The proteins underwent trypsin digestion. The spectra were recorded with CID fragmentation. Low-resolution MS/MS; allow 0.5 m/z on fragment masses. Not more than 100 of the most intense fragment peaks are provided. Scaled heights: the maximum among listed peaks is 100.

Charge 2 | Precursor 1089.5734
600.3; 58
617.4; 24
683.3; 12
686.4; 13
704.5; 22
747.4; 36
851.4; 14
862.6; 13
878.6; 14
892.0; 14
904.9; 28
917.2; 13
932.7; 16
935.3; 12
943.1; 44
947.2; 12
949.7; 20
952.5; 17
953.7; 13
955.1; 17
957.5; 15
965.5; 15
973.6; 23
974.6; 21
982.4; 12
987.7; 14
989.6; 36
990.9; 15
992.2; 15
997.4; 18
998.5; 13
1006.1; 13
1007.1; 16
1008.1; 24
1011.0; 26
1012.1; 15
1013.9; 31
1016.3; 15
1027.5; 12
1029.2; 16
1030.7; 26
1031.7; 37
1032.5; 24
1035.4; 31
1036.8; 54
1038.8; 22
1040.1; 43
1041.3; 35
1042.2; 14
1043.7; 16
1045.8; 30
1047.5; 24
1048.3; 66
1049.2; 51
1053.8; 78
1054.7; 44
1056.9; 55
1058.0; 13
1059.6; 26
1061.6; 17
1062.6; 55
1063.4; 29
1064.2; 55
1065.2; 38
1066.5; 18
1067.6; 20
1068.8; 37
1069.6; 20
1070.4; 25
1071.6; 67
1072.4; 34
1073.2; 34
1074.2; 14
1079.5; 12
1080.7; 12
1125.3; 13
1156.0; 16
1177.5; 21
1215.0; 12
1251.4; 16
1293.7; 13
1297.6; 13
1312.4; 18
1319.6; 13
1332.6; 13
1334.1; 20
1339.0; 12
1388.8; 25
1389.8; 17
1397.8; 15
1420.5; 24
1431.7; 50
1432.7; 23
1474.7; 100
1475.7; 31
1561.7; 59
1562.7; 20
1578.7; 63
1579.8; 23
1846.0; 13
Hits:
1. AVVYALSPFQQQVM[Oxidation]PGLWK	0.99
Precursor mass error: -1.0 ppm; Share of listed intensity explained: 22%; Backbone bonds with an ion: 7 of 18; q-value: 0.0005; Measured neutral mass: 2177.132 Da
Assignments: y5 = 600.3; y6 = 747.4; y12 = 1474.7; y13 = 1561.7; y16^2 = 955.1; b6 = 617.4; b7 = 704.5; b12 = 1332.6; b13 = 1431.7; b14 = 1578.7; b17 = 1846.0; b7-H2O = 686.4; b13 13C = 1432.7; y12 13C = 1475.7; y13 13C = 1562.7; b14 13C = 1579.8